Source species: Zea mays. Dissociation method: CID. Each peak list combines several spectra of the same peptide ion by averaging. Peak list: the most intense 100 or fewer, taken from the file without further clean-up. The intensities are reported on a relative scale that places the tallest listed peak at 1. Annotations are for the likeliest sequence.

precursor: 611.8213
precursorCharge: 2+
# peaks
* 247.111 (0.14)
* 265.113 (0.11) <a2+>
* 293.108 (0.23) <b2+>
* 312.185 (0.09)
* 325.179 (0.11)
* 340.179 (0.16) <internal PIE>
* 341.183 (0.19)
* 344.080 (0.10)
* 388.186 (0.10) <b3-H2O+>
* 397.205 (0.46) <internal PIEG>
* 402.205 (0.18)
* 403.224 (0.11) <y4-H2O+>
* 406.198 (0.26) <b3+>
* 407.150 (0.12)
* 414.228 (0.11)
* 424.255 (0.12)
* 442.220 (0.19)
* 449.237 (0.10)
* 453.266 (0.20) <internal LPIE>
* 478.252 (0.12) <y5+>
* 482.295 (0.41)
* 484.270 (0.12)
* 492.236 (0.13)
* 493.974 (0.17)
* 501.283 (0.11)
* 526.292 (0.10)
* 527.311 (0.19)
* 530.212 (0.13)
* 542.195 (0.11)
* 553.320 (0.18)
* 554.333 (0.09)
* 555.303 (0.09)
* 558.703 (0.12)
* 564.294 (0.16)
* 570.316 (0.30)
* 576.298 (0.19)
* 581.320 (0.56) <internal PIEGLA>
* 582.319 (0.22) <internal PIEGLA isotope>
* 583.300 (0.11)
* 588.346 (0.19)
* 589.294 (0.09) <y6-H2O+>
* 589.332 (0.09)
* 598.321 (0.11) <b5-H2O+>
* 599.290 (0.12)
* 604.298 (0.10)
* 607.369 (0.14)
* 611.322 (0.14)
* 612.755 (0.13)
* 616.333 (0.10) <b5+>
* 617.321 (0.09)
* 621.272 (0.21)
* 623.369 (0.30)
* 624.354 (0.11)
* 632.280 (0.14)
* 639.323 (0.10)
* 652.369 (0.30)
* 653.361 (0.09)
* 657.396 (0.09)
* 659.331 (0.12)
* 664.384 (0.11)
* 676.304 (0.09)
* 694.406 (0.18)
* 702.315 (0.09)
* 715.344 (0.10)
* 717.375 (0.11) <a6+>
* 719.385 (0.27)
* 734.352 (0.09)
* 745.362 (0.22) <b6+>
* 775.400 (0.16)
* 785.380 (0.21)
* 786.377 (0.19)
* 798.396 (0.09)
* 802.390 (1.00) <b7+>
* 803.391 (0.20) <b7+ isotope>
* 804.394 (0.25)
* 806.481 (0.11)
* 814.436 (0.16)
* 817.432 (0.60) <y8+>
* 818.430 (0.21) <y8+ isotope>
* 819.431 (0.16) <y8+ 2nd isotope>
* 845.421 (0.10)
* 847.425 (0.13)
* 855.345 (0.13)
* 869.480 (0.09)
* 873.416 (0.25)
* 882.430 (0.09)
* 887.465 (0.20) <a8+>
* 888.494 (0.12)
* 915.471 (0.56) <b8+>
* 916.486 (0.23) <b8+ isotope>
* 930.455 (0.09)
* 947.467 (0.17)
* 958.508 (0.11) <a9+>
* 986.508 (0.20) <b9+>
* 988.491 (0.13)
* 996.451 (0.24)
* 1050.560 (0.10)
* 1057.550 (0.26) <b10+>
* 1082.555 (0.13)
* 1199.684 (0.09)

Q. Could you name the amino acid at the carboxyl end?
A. F (phenylalanine).

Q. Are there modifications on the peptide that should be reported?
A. Modifications to report: none.

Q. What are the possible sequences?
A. EYLPIEGLAAF (prob. 0.99)

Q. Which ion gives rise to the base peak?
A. The peak at m/z 802.390 is assigned to b7+, which represents the first 7 residues (EYLPIEG), charge 1+.

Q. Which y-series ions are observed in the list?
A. y5 and y8.

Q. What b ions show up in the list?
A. b2, b3, b5, b6, b7, b8, b9 and b10.